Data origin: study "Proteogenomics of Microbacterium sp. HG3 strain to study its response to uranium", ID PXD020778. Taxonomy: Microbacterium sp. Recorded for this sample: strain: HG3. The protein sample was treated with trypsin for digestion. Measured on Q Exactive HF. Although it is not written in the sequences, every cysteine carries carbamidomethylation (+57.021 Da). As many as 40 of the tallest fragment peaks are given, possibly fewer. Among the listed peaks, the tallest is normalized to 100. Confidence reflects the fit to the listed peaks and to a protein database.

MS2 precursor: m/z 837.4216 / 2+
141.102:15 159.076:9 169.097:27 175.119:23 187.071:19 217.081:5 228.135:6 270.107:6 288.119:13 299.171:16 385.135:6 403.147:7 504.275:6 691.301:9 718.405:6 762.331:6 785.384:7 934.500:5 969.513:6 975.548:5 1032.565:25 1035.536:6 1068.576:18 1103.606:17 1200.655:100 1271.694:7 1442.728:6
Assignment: DATDAPAGSGLTITLDR (confidence 99%)
Modified residues: none
Precursor mass error: +1.1 ppm
Intensity explained: 78%
Bonds covered: 10 of 16
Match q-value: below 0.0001
Observed mass: 1672.829 Da
What each peak is: 175.119 [y1 +R], 504.275 [y4 +TLD], 718.405 [y6 +TI], 975.548 [y9 +SGL], 1032.565 [y10 +G], 1103.606 [y11 +A], 1200.655 [y12 +P], 1271.694 [y13 +A], 187.071 [b2 +DA], 288.119 [b3 +T], 403.147 [b4 +D], 270.107 [b3-18], 385.135 [b4-18], 159.076 [a2], 141.102 [int AP-28], 169.097 [int AP], 217.081 [int TD]